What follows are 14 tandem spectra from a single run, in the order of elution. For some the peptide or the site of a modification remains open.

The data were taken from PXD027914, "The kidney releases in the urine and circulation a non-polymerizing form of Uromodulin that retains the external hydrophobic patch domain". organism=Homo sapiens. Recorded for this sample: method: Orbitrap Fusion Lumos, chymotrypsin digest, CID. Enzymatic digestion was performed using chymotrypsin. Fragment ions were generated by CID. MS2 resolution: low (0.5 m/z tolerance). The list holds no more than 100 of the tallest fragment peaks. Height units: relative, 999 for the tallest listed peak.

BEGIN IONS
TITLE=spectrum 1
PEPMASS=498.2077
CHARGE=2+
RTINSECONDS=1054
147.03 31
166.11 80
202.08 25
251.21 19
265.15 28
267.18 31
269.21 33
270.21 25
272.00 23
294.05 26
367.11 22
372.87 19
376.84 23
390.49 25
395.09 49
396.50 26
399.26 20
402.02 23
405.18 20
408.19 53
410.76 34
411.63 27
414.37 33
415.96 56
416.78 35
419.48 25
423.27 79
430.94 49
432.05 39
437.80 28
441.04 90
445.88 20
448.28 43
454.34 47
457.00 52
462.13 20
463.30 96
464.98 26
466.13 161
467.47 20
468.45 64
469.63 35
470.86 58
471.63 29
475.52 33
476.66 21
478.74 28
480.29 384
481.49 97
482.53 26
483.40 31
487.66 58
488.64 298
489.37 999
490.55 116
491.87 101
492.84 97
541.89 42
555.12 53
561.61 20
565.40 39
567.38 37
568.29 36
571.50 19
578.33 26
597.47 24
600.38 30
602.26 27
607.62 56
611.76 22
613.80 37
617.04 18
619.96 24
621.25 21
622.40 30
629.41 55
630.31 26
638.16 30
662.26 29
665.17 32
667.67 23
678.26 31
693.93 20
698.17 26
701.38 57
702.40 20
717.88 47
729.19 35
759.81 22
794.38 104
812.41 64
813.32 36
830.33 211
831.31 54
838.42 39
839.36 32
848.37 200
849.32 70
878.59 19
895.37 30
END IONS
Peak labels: 489.37 (parent-H2O^2+), 830.33 (b8), 794.38 (y7), 441.04 (y4), 166.11 (y1), 812.41 (b8-H2O), 831.31 (b8 iso1), 267.18 (y2), 578.33 (y5), 202.08 (b2)
Plausible peptides:
#1 NSDTHSSTF (60%)

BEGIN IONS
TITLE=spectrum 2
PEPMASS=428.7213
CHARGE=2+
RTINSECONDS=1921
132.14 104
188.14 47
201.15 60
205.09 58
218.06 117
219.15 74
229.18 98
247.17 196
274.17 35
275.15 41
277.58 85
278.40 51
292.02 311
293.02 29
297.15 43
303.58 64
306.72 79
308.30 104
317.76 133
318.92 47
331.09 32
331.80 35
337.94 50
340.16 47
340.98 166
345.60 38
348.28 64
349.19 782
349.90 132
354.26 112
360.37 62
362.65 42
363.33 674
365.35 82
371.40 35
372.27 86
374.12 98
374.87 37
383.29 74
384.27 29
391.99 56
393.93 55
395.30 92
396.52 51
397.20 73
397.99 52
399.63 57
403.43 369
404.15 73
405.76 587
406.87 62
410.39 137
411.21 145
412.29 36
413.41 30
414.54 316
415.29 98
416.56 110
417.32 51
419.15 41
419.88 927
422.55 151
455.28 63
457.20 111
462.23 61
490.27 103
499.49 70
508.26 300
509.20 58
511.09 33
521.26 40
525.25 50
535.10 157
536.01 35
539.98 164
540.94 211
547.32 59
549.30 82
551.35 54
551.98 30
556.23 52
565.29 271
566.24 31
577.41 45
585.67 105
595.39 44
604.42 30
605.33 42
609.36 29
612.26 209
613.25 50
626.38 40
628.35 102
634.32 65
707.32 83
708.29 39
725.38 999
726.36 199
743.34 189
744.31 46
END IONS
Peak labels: 725.38 (b7), 419.88 (parent-H2O^2+), 349.19 (y3), 363.33 (b7^2+ or y7-H2O^2+), 292.02 (y2), 508.26 (b5), 565.29 (b6), 726.36 (b7 iso1), 743.34 (y7), 308.30 (b3), 132.14 (y1), 490.27 (b5-H2O), 395.30 (b4), 372.27 (y7^2+), 707.32 (b7-H2O), 549.30 (y5), 462.23 (y4), 547.32 (b6-H2O), 509.20 (b5 iso1), 744.31 (y7 iso1), 708.29 (b7-H2O iso1), 331.09 (y3-H2O), 566.24 (b6 iso1)
Plausible peptides:
#1 IGHSLGC[Carbamidomethyl]L (95%)

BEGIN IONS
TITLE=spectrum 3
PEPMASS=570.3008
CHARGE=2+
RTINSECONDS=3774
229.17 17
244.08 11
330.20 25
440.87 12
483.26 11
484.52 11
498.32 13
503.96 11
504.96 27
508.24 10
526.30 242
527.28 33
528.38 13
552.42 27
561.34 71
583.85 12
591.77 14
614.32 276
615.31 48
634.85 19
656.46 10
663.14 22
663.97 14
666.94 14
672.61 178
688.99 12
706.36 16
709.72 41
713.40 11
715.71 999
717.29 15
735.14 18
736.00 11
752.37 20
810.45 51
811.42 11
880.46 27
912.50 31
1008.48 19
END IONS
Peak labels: 614.32 (y6), 526.30 (b5), 561.34 (parent-H2O^2+), 810.45 (y8), 615.31 (y6 iso1), 527.28 (b5 iso1), 880.46 (b9), 330.20 (b3), 811.42 (y8 iso1)
Plausible peptides:
#1 TVEPVPEGAQL (99%)

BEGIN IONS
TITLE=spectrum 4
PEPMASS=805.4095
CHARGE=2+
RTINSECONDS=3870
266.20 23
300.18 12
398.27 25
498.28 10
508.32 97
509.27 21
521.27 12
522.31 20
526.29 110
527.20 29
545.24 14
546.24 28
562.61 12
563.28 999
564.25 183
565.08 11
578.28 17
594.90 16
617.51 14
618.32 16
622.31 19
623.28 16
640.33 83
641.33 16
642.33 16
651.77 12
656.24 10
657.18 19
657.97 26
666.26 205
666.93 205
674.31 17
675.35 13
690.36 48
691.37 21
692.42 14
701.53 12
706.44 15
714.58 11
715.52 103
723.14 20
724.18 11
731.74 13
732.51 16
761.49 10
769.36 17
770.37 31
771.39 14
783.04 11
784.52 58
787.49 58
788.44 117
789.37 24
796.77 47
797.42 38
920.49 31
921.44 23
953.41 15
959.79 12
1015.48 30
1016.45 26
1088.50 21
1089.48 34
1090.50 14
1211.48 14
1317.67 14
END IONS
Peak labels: nothing assigned
Plausible peptides: no peptide assigned

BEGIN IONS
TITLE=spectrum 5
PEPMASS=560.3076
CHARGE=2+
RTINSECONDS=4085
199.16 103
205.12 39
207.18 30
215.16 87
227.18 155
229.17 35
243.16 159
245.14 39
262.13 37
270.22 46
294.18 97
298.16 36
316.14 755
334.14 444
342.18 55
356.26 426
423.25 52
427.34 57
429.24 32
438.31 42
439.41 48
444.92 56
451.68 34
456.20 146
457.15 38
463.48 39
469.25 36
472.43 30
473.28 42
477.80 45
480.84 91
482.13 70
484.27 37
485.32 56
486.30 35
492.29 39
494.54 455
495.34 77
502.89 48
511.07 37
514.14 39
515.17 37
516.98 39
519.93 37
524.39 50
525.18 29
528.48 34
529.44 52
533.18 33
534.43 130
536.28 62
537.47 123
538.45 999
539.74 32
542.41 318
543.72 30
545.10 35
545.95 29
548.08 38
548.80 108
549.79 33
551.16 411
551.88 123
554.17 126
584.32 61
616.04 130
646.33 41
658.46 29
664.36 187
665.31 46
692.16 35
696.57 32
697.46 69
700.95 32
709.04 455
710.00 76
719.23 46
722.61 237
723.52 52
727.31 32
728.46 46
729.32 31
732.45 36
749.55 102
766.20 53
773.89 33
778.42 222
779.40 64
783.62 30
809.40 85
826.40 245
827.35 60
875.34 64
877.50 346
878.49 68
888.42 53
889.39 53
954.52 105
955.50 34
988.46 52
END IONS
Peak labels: 551.16 (parent-H2O^2+), 877.50 (y7), 826.40 (b7), 778.42 (y6), 664.36 (y5), 243.16 (b2), 456.20 (b4), 954.52 (b8), 294.18 (y2), 215.16 (a2), 809.40 (b7-NH3), 697.46 (b6), 878.49 (y7 iso1), 779.40 (y6 iso1), 536.28 (y4), 584.32 (b5), 827.35 (b7 iso1), 342.18 (b3), 423.25 (y3), 988.46 (y8-H2O), 665.31 (y5 iso1), 438.31 (b4-H2O), 646.33 (y5-H2O), 457.15 (b4 iso1), 955.50 (b8 iso1)
Plausible peptides:
#1 LEVNQLEKF (98%)

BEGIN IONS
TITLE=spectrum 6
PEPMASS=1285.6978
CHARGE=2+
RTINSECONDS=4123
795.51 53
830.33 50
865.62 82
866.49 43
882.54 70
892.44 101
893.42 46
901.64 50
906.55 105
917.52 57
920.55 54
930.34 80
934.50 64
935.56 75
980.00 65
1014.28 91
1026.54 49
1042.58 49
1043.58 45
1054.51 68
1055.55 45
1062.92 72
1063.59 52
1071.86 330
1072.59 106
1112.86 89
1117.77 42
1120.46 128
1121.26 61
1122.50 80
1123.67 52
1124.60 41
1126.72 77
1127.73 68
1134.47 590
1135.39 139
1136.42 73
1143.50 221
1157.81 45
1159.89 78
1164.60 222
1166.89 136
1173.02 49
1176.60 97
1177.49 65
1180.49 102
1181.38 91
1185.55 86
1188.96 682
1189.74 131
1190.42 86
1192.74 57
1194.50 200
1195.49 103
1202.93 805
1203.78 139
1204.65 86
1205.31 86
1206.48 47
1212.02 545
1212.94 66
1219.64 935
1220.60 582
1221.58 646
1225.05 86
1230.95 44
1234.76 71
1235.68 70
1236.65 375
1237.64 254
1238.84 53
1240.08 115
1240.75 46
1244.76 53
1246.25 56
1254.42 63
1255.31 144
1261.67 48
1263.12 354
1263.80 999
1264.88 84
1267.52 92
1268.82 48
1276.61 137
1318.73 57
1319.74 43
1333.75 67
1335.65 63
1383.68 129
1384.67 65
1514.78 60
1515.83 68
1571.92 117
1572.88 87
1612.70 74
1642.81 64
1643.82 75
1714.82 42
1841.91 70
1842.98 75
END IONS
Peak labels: nothing assigned
Plausible peptides: no confident match

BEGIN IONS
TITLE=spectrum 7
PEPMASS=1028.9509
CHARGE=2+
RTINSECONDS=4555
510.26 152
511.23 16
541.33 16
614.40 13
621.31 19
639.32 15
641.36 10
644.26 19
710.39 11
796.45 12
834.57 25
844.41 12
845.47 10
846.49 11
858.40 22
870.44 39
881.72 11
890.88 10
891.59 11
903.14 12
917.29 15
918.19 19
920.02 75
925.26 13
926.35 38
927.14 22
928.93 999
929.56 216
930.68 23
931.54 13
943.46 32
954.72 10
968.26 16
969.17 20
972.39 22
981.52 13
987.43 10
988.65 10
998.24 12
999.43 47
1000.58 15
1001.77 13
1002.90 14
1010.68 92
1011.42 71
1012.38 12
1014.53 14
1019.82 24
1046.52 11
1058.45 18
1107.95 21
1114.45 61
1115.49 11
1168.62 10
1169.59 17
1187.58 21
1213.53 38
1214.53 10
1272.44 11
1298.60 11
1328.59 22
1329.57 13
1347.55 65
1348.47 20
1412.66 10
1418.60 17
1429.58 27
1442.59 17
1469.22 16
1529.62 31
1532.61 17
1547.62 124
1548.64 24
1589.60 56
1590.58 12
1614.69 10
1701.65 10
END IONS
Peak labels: 1019.82 (parent-H2O^2+), 858.40 (a8), 972.39 (a10), 1187.58 (a12)
Plausible peptides:
#1 HGSYEALKGGNTTEAMEDF (55%)
#2 NEDSAANGSAETSALDTGFSL (10%)

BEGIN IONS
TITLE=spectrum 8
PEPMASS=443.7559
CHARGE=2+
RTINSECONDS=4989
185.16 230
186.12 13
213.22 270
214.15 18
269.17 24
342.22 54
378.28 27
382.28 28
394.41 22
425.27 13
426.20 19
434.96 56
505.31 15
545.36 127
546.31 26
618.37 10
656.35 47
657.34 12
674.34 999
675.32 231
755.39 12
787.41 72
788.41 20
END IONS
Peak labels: 674.34 (y5), 213.22 (b2), 675.32 (y5 iso1), 185.16 (a2), 545.36 (y4), 787.41 (y6), 434.96 (parent-H2O^2+), 342.22 (b3), 656.35 (y5-H2O), 382.28 (y3), 378.28 (b6^2+), 546.31 (y4 iso1), 269.17 (y2), 394.41 (y6^2+), 788.41 (y6 iso1), 505.31 (b4), 755.39 (b6), 657.34 (y5-H2O iso1), 618.37 (b5)
Plausible peptides:
#1 VLEYLHL (98%)

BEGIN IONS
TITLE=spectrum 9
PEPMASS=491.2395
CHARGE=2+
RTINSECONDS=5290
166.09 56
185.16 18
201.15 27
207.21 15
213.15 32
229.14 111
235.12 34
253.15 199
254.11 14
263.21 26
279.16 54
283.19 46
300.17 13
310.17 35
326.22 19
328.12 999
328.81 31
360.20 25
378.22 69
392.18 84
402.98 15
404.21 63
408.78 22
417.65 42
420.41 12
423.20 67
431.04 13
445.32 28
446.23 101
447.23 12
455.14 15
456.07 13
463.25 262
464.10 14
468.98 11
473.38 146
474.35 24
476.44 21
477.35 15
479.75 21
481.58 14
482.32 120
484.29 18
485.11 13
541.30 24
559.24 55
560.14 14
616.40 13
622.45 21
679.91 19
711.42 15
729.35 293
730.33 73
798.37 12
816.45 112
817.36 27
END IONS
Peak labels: 729.35 (b7), 253.15 (y2), 482.32 (parent-H2O^2+), 816.45 (b8), 446.23 (b4), 730.33 (b7 iso1), 423.20 (y4), 166.09 (y1), 559.24 (b5), 235.12 (y2-H2O), 817.36 (b8 iso1), 541.30 (b5-H2O), 560.14 (b5 iso1), 447.23 (b4 iso1)
Plausible peptides:
#1 NPM[Oxidation]SIGISF (95%)

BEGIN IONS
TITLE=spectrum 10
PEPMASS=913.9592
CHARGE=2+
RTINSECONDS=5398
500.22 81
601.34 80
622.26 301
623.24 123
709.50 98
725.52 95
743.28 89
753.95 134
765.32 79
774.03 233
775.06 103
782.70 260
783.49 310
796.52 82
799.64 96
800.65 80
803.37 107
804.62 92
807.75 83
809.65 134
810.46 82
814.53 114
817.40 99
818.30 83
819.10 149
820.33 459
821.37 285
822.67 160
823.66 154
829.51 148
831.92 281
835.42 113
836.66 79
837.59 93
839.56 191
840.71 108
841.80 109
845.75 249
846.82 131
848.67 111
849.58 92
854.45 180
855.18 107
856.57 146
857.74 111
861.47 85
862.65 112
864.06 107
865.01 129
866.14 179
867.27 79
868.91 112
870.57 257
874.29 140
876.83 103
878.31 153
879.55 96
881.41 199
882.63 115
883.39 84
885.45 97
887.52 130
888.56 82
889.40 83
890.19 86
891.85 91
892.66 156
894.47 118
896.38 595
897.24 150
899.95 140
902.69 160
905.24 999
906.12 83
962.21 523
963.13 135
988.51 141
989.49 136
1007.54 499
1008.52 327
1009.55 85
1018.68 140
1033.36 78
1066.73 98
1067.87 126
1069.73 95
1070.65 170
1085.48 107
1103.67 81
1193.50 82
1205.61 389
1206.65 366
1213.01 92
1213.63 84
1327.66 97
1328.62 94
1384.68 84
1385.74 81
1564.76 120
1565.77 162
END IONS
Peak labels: 905.24 (parent-H2O^2+), 1007.54 (b12), 820.33 (y7), 1205.61 (b14), 1206.65 (b14 iso1), 1008.52 (b12 iso1), 622.26 (y5), 988.51 (y9), 623.24 (y5 iso1), 1564.76 (b17), 1085.48 (y10-NH3), 1327.66 (y12), 1328.62 (y12 iso1), 1213.63 (y11-NH3), 1384.68 (y13), 1385.74 (y13 iso1), 500.22 (b7)
Plausible peptides:
#1 LGGGSAGPKNPAPTPDFPF (99%)

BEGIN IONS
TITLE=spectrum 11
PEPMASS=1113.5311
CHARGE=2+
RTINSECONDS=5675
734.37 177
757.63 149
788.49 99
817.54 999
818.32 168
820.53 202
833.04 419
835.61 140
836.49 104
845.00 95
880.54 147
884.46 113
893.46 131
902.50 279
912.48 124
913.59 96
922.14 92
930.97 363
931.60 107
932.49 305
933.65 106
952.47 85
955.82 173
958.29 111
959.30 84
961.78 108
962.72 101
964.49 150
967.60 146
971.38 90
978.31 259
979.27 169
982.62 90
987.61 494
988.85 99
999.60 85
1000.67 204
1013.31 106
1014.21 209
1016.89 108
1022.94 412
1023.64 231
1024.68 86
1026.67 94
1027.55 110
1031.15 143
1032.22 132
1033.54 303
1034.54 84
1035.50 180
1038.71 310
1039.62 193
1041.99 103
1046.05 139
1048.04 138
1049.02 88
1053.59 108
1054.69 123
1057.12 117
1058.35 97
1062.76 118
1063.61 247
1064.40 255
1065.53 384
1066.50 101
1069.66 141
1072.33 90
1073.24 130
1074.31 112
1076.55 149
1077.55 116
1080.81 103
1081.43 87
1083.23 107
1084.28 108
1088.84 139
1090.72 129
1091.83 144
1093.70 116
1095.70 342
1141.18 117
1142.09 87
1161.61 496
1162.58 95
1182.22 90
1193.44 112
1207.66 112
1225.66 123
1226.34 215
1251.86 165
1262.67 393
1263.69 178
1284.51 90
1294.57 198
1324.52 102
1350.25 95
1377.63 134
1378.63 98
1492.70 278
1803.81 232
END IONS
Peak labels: 1161.61 (b11), 1262.67 (b12), 1065.53 (y10), 932.49 (b9), 1033.54 (b10), 1492.70 (b14), 1803.81 (b17), 1294.57 (y12), 1263.69 (b12 iso1), 734.37 (y7), 964.49 (y9), 1377.63 (b13), 1193.44 (y11), 933.65 (b9 iso1), 1066.50 (y10 iso1), 1378.63 (b13 iso1), 1162.58 (b11 iso1), 1034.54 (b10 iso1)
Plausible peptides:
#1 LGDPPPQQVTQTDDPDVGLAY (90%)

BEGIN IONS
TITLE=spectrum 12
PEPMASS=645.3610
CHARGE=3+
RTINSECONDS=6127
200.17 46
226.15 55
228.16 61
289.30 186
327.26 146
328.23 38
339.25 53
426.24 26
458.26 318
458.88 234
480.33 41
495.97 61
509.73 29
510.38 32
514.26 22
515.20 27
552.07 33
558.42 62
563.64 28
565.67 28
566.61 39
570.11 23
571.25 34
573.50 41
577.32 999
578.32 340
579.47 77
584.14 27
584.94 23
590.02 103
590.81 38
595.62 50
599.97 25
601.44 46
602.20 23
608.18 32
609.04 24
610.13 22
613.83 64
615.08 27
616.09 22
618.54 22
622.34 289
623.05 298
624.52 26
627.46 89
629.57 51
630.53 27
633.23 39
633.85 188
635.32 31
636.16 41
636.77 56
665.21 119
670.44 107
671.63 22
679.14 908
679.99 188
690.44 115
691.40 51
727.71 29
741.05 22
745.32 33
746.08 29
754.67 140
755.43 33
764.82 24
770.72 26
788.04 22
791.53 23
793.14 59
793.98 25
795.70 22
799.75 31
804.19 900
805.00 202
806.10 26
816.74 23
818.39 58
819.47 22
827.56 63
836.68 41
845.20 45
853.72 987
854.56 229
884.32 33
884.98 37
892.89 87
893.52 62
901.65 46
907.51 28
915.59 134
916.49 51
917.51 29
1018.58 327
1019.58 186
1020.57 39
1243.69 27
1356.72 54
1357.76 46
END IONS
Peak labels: 853.72 (y15^2+), 458.26 (b8^2+), 623.05 (b11^2+), 915.59 (b8), 690.44 (y6), 793.14 (b14^2+), 916.49 (b8 iso1), 691.40 (y6 iso1), 510.38 (y9^2+)
Plausible peptides:
#1 VEAFNKILNSKNLLPAY (65%)
#2 PGATGPPLKPAVTLTSTPTQ (10%)

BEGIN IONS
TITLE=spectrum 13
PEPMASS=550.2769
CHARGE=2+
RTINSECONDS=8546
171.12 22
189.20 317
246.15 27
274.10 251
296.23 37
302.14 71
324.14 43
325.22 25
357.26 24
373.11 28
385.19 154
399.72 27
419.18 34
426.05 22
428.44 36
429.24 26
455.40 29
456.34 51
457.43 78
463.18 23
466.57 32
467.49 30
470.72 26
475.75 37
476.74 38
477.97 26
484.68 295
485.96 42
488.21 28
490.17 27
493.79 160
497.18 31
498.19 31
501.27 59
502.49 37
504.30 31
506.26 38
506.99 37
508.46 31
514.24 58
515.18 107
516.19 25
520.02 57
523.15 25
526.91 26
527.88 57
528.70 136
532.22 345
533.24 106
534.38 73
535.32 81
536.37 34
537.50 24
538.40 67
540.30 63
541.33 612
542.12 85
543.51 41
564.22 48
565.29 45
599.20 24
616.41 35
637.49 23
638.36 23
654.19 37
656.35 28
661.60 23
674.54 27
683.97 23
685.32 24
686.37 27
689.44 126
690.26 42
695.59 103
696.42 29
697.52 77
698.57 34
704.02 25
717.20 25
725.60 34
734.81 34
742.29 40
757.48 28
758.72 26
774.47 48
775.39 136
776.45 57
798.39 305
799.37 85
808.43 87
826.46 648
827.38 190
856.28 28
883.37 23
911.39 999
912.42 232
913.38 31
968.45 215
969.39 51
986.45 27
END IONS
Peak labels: 911.39 (b8), 826.46 (y8), 541.33 (parent-H2O^2+), 189.20 (y2), 798.39 (b7), 274.10 (b2), 912.42 (b8 iso1), 968.45 (b9), 827.38 (y8 iso1), 808.43 (y8-H2O), 799.37 (b7 iso1), 302.14 (y3), 501.27 (y5), 616.41 (y6), 986.45 (y9), 246.15 (a2), 171.12 (y2-H2O)
Plausible peptides:
#1 [Acetyl]-AC[Carbamidomethyl]PLDQAIGL (98%)

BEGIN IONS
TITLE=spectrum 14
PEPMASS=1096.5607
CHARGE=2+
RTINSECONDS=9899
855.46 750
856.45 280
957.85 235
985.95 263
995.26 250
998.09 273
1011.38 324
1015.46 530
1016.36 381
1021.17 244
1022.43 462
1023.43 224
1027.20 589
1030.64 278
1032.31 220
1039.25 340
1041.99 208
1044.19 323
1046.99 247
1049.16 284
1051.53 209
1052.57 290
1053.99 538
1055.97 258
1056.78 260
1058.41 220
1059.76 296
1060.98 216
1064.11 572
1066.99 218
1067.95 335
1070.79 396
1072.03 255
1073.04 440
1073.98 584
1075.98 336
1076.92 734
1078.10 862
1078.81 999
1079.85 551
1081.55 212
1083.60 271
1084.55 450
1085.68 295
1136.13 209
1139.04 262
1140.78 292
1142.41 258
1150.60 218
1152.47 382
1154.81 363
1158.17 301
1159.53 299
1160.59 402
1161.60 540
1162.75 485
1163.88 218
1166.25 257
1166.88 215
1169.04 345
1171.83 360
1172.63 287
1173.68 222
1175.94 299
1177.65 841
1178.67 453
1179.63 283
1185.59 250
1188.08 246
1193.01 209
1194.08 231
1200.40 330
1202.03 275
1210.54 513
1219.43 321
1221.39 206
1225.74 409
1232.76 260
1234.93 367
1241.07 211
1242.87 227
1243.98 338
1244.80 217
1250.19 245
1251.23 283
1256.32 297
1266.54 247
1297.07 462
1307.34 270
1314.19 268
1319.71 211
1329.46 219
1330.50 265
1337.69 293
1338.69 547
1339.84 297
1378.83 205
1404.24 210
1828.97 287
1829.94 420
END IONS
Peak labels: 1177.65 (b11), 855.46 (y8), 1338.69 (y12), 1015.46 (y9), 1178.67 (b11 iso1), 1016.36 (y9 iso1), 1159.53 (b11-H2O), 1339.84 (y12 iso1), 1337.69 (b12), 1828.97 (b17), 856.45 (y8 iso1), 1319.71 (b12-H2O)
Plausible peptides:
#1 SPELPVC[Carbamidomethyl]APIIC[Carbamidomethyl]PPPSIPTF (90%)